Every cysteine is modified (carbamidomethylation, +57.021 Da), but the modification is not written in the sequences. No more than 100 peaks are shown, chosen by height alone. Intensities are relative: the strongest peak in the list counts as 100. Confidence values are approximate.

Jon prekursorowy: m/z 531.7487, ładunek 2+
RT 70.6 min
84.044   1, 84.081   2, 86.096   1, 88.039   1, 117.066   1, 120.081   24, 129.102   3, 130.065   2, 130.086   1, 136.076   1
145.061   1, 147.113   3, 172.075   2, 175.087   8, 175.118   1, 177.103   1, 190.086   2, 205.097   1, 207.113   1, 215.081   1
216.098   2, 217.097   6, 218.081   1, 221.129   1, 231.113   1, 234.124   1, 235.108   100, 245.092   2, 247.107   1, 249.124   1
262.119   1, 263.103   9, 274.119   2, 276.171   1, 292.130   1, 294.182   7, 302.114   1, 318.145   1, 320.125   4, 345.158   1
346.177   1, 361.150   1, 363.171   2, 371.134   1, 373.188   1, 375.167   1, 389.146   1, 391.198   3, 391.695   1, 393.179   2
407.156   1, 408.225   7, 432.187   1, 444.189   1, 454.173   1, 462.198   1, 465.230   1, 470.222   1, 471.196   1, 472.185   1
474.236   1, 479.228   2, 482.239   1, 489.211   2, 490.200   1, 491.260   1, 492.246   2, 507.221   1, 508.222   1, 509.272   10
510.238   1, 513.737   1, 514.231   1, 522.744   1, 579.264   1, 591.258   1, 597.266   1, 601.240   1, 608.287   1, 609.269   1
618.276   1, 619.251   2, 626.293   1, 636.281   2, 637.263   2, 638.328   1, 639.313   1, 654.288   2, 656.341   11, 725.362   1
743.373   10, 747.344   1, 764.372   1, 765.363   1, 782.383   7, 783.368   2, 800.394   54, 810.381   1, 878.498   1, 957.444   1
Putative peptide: DFGSFTNFK, probability 0.99
Mods: none
Formula: C50H67N11O15
Theoretical neutral mass: 1061.4818 Da
Matched intensity: 81%
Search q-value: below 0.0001
Species: Pisum sativum
Residues whose order the peaks leave open: none
Fragment matches: {"147.113": "y1 +K", "294.182": "y2 +F", "408.225": "y3 +N", "509.272": "y4 +T", "656.341": "y5 +F", "743.373": "y6 +S", "800.394": "y7 +G", "474.236": "y8^2+ +F", "263.103": "b2 +DF", "320.125": "b3 +G", "407.156": "b4 +S", "129.102": "y1-H2O", "130.086": "y1-NH3", "276.171": "y2-H2O", "391.198": "y3-NH3", "491.260": "y4-H2O", "492.246": "y4-NH3", "638.328": "y5-H2O", "639.313": "y5-NH3", "725.362": "y6-H2O", "782.383": "y7-H2O", "783.368": "y7-NH3", "465.230": "y8-H2O^2+", "245.092": "b2-H2O", "302.114": "b3-H2O", "389.146": "b4-H2O", "637.263": "b6-H2O", "88.039": "a1", "235.108": "a2", "292.130": "a3", "522.744": "p-H2O^2+", "117.066": "internal-GS-CO", "145.061": "internal-GS", "177.103": "internal-FG-CO", "205.097": "internal-FG", "216.098": "internal-TN", "221.129": "internal-FT-CO", "231.113": "internal-FT-H2O", "234.124": "internal-NF-CO", "249.124": "internal-FT", "262.119": "internal-NF", "393.179": "internal-GSFT", "510.238": "internal-FTNF", "84.081": "immonium K-NH3", "120.081": "immonium F"}

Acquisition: The sample under study is from Lathyrus oleraceus. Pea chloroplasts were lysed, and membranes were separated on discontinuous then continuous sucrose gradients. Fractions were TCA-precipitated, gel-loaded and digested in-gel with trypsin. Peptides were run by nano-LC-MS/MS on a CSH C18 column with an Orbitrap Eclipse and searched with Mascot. Sample conditions: material: chloroplast membrane fraction; extract: sucrose gradient membrane fraction, in-gel tryptic digest. Proteins were proteolysed with trypsin. Mass spectrometer used: Orbitrap Eclipse.